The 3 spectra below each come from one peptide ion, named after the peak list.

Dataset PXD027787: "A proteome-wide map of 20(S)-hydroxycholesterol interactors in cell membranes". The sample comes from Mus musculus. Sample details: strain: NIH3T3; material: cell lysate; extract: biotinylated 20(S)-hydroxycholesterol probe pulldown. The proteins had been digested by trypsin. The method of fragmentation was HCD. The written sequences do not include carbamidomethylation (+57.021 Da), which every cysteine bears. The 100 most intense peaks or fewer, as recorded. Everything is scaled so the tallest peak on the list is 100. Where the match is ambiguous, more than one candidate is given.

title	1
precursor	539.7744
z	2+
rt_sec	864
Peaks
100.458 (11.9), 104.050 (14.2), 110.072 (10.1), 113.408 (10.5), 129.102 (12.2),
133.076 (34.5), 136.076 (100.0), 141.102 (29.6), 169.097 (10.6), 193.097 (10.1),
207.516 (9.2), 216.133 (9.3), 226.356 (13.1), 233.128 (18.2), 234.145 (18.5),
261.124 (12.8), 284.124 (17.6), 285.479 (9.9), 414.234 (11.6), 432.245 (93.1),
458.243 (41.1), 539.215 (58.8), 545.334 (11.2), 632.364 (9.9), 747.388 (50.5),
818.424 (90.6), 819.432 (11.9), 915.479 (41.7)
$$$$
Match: YPADSLPTSK (prob. 0.99)
Identified fragments: y1-H2O 129.102 | imm(Y) 136.076 | int. PA-CO 141.102 | int. PA 169.097 | y2-H2O 216.133 | a2 233.128 | y2 234.145 | b2 261.124 | int. PAD 284.124 | y4-H2O 414.234 | y4 432.245 | y9++ 458.243 | y5 545.334 | y6 632.364 | y7 747.388 | y8 818.424 | y8 13C 819.432 | y9 915.479

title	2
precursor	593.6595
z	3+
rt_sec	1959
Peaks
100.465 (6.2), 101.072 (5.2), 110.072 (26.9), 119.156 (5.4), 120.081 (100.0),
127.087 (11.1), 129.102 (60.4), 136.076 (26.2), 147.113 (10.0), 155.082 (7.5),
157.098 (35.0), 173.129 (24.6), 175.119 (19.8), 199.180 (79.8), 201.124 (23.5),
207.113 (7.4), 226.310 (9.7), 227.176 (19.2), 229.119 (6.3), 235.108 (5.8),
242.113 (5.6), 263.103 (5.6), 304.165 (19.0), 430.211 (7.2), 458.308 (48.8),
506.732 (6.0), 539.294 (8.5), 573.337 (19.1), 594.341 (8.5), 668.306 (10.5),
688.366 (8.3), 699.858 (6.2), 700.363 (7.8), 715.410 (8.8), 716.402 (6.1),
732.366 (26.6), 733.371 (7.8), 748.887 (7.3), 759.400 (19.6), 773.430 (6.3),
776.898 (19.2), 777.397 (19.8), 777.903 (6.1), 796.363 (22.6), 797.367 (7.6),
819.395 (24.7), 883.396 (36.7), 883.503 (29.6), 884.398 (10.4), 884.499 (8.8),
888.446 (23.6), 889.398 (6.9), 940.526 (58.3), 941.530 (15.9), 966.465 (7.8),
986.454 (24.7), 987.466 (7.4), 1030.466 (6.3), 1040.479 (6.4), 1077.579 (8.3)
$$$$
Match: LLGPSFSHGPAAADGIIR (prob. 0.90)
Identified fragments: imm(H) 110.072 | imm(F) 120.081 | int. GP-CO 127.087 | int. GP 155.082 | y1 175.119 | a2 199.180 | int. SF-CO 207.113 | b2 227.176 | int. SF 235.108 | int. GPS 242.113 | y4 458.308 | y11++ 539.294 | y5 573.337 | y14++ 699.858 | y14++ 13C 700.363 | y7 715.410 | y16++ 776.898 | y16++ 13C 777.397 | y16++ 13C2 777.903 | y9 883.503 | y9 13C 884.499 | y10 940.526 | y10 13C 941.530 | y11 1077.579

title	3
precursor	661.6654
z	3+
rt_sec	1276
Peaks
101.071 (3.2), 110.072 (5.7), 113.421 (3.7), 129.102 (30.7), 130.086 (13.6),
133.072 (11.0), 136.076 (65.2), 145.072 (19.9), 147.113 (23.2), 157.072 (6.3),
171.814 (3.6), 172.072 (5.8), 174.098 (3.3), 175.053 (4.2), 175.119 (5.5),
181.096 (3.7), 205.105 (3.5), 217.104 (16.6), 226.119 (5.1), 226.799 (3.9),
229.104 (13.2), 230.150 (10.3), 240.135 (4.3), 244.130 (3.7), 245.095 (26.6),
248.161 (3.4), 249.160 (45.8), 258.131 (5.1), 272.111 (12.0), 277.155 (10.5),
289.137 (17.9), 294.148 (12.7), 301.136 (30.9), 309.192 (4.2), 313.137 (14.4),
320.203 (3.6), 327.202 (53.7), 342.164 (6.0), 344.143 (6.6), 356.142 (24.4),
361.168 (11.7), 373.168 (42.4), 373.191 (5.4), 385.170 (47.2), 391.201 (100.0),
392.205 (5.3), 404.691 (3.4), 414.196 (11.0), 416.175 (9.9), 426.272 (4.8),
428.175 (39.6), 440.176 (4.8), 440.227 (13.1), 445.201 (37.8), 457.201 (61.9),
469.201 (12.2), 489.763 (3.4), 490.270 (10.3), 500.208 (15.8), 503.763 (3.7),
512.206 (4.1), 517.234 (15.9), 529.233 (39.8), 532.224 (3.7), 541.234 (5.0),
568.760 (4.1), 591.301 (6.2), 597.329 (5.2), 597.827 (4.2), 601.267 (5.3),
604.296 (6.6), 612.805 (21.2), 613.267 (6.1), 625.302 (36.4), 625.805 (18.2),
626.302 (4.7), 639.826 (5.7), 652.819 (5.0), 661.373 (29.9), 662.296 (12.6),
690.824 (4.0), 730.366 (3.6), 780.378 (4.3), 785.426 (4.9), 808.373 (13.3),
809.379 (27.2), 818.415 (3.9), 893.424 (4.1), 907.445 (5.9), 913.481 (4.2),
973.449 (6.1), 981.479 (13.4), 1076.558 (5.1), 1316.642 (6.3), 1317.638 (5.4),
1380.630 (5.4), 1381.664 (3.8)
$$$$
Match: LYEQHHVVQDMLVPM[Oxidation]K (prob. 0.99)
Identified fragments: imm(Q) 101.071 | imm(H) 110.072 | y1-H2O 129.102 | y1-NH3 130.086 | imm(Y) 136.076 | y1 147.113 | y2-CH4SO 230.150 | a2 249.160 | b2 277.155 | y2 294.148 | y3-CH4SO 327.202 | y3-H2O 373.191 | y3 391.201 | y3 13C 392.205 | b6++ 404.691 | y4-CH4SO 426.272 | y4 490.270 | b8++ 503.763 | b4-NH3 517.234 | int. EQHH 532.224 | b10++ 625.302 | b10++ 13C 625.805 | b10++ 13C2 626.302 | b11++ 690.824 | a6 780.378 | y7-CH4SO 785.426 | b6 808.373 | b7 907.445 | y8-CH4SO 913.481 | y9 1076.558 | b11 1380.630